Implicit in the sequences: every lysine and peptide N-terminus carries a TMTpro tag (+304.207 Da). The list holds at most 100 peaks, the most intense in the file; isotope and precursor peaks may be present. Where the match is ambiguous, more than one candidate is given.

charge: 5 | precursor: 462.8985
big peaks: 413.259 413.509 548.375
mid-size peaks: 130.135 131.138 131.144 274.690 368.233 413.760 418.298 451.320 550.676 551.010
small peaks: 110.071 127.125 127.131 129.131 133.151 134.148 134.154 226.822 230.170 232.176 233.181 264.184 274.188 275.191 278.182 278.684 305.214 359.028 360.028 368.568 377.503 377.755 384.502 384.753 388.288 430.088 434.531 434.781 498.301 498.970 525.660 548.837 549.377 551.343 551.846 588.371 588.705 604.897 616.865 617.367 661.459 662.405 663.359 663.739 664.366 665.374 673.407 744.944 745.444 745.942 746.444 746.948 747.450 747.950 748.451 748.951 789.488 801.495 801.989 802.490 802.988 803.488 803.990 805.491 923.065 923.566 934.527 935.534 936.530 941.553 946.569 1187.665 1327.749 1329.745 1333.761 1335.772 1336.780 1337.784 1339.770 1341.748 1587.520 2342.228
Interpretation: IHKDKDIPK
Match confidence: 0.99
PTMs: only the fixed ones; Theoretical neutral mass: 2309.4577 Da; Intensity explained: 51%; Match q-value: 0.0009; Protein: Acyl-coenzyme A dehydrogenase (Bd2174, Q6ML47); Species: Bdellovibrio bacteriovorus; Measured neutral mass: 2309.456 Da
Peak labels: 110.071 immonium H; 127.125 reporter ion; 127.131 reporter ion; 129.131 reporter ion; 130.135 reporter ion; 131.138 reporter ion; 131.144 reporter ion; 133.151 reporter ion; 134.148 reporter ion; 134.154 reporter ion; 274.690 y(2)++; 275.191 y(2)++ isotope; 278.182 b(2)++; 278.684 b(2)++ isotope; 305.214 whole tag; 368.233 b(4)+++; 368.568 b(4)+++ isotope; 418.298 b(1); 451.320 y(1); 548.375 y(2); 549.377 y(2) isotope; 550.676 b(6)+++; 551.010 b(6)+++ isotope; 551.343 b(6)+++ 2nd isotope; 588.371 b(7)+++; 588.705 b(7)+++ isotope; 604.897 y(5)++; 661.459 y(3); 662.405 y(6)++; 663.359 DKD internal; 664.366 DKD internal isotope; 665.374 DKD internal 2nd isotope

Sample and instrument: Sample: Bdellovibrio bacteriovorus HD100. Conditions of this sample: strain: HD100 and K-12 MG1655; material: cell pellet; genotype: wild type; medium: Ca/HEPES buffer. Digested with trypsin. The measurements were made on Orbitrap Fusion Lumos.